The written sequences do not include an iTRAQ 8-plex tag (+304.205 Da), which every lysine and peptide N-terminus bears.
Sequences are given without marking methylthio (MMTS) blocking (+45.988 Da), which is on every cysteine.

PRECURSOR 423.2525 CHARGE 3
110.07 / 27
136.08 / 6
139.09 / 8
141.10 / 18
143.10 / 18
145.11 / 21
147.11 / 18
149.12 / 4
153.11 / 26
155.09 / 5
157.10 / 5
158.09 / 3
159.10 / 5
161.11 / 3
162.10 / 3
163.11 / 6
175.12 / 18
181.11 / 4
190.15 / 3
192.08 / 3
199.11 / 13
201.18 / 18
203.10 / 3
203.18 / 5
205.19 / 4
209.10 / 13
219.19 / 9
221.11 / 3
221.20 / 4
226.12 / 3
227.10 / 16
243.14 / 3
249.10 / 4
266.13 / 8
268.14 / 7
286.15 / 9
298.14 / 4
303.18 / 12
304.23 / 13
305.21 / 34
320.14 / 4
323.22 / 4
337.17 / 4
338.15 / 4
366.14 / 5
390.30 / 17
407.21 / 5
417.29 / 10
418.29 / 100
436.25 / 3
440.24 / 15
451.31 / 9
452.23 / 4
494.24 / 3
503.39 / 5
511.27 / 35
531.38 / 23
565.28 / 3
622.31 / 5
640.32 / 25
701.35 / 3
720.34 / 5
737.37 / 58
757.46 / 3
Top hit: ILPEAHQR - 99%
PTMs: only the fixed ones | Elemental formula: C49[13C]7H94N17[15N]O15 | Calculated mass: 1266.7351 Da | Mass error: +0.4 ppm | Share of listed intensity explained: 60% | Backbone bonds with an ion: 7 of 7 | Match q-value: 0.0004 | Source protein: Valine--tRNA ligase (VARS1, P26640) | Protein positions: 700-707 | Species: Homo sapiens | Measured neutral mass: 1266.736 Da
Fragment matches:
110.07 / 27 <imm. H>
136.08 / 6 <unknown>
139.09 / 8 <unknown>
141.10 / 18 <unknown>
143.10 / 18 <unknown>
145.11 / 21 <unknown>
147.11 / 18 <unknown>
149.12 / 4 <unknown>
153.11 / 26 <unknown>
155.09 / 5 <unknown>
157.10 / 5 <unknown>
158.09 / 3 <y1-NH3>
159.10 / 5 <unknown>
161.11 / 3 <unknown>
162.10 / 3 <unknown>
163.11 / 6 <unknown>
175.12 / 18 <y1>
181.11 / 4 <internal AH-CO>
190.15 / 3 <unknown>
192.08 / 3 <unknown>
199.11 / 13 <internal PE-CO>
201.18 / 18 <unknown>
203.10 / 3 <unknown>
203.18 / 5 <unknown>
205.19 / 4 <unknown>
209.10 / 13 <internal AH>
219.19 / 9 <unknown>
221.11 / 3 <unknown>
221.20 / 4 <unknown>
226.12 / 3 <unknown>
227.10 / 16 <internal PE>
243.14 / 3 <unknown>
249.10 / 4 <unknown>
266.13 / 8 <internal HQ>
268.14 / 7 <unknown>
286.15 / 9 <y2-NH3>
298.14 / 4 <unknown>
303.18 / 12 <y2>
304.23 / 13 <unknown>
305.21 / 34 <tag ion>
320.14 / 4 <unknown>
323.22 / 4 <unknown>
337.17 / 4 <unknown>
338.15 / 4 <unknown>
366.14 / 5 <unknown>
390.30 / 17 <a1>
407.21 / 5 <unknown>
417.29 / 10 <unknown>
418.29 / 100 <b1>
436.25 / 3 <unknown>
440.24 / 15 <y3>
451.31 / 9 <unknown>
452.23 / 4 <unknown>
494.24 / 3 <y4-NH3>
503.39 / 5 <a2>
511.27 / 35 <y4>
531.38 / 23 <b2>
565.28 / 3 <unknown>
622.31 / 5 <y5-H2O>
640.32 / 25 <y5>
701.35 / 3 <unknown>
720.34 / 5 <y6-NH3>
737.37 / 58 <y6>
757.46 / 3 <unknown>

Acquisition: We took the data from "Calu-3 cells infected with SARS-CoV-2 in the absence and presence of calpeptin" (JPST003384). The sample was sourced from Homo sapiens. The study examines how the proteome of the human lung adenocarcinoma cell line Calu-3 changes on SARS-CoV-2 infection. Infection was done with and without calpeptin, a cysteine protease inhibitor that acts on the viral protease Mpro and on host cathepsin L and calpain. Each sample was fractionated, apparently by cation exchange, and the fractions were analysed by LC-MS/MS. Recorded for this sample: strain: Calu-3; material: cells. The protein sample was treated with trypsin for digestion. The instrument used was TripleTOF 5600.